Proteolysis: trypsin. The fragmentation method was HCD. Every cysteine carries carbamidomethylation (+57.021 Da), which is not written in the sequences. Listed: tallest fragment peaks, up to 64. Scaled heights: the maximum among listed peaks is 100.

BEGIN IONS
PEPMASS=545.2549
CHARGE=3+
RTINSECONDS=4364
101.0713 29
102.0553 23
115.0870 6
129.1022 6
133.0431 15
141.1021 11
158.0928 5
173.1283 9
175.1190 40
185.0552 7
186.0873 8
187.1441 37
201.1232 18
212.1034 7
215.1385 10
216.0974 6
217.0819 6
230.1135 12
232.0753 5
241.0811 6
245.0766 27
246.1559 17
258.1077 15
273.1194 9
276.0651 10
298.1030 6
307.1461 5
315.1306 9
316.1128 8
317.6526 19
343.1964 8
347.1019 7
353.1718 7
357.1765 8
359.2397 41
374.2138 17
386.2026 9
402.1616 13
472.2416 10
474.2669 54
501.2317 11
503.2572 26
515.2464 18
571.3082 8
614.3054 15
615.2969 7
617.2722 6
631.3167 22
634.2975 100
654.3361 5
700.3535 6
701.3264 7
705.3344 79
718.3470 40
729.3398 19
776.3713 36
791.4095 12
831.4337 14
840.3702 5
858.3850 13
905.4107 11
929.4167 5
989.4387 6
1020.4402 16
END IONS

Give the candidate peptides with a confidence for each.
{"ISGQEVN(+0.98)EAACDIAR": "almost certain, 99%"}

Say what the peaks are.
| m/z | ion |
|---|---|
| 101.07 | imm Q |
| 102.06 | imm E |
| 133.04 | imm C(cam) |
| 158.09 | y1-NH3 |
| 173.13 | a2 |
| 175.12 | y1 |
| 186.09 | int(GQ) |
| 201.12 | b2 |
| 217.08 | int(N(+0.98)E-CO) |
| 230.11 | int(QE-CO) |
| 232.08 | int(AC) |
| 245.08 | int(N(+0.98)E) |
| 246.16 | y2 |
| 258.11 | int(QE) |
| 273.12 | int(SGQ) |
| 276.07 | int(CD) |
| 298.10 | int(N(+0.98)EA-H2O) |
| 315.13 | int(GQE) |
| 316.11 | int(N(+0.98)EA) |
| 317.65 | y5++ |
| 347.10 | int(ACD) |
| 353.17 | y6++ |
| 357.18 | int(QEV) |
| 359.24 | y3 |
| 386.20 | b4 |
| 402.16 | int(SGQE) |
| 474.27 | y4 |
| 515.25 | b5 |
| 617.27 | y5-NH3 |
| 634.30 | y5 |
| 705.33 | y6 |
| 729.34 | b7 |
| 776.37 | y7 |
| 840.37 | b8-H2O |
| 858.39 | b8 |
| 905.41 | y8 |
| 929.42 | b9 |
| 1020.44 | y9 |

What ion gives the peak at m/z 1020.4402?
The ion observed at m/z 1020.4402 is y9. It represents the last 9 residues (NEAACDIAR), charge 1+.

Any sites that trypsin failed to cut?
No.